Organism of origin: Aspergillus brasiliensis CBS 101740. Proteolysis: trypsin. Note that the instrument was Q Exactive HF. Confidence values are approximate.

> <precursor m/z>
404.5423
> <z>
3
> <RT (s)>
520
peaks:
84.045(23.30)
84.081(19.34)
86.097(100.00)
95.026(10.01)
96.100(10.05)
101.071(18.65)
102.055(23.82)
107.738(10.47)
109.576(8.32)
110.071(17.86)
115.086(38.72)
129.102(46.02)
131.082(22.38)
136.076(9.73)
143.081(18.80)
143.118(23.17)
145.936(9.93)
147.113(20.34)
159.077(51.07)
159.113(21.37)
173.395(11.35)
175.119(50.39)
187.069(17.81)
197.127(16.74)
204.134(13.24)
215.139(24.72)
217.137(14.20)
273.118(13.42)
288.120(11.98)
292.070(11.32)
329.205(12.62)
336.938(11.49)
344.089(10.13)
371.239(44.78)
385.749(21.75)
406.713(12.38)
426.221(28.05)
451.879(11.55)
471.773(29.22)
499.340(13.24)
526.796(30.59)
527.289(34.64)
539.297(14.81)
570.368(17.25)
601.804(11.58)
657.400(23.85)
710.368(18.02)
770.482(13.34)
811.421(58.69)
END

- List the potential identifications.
  TGEITGNIHNR
P(correct): 99%

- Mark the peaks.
  84.045 is imm(E-H2O); 86.097 is imm(L/I); 102.055 is imm(E); 110.071 is imm(H); 131.082 is a_2+; 159.077 is b_2+; 175.119 is y_1+; 273.118 is internal-TGN; 288.120 is b_3+; 426.221 is y_3+; 539.297 is y_4+; 710.368 is y_6+; 811.421 is y_7+

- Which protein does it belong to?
  DUF676 domain-containing protein (ASPBRDRAFT_171236, A0A1L9URE2), residues 286 to 296.

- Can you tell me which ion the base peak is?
  The ion imm(L/I) accounts for m/z 86.097: the immonium ion of leucine or isoleucine.

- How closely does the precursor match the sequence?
  Theoretical m/z 404.5424; mass error -0.3 ppm.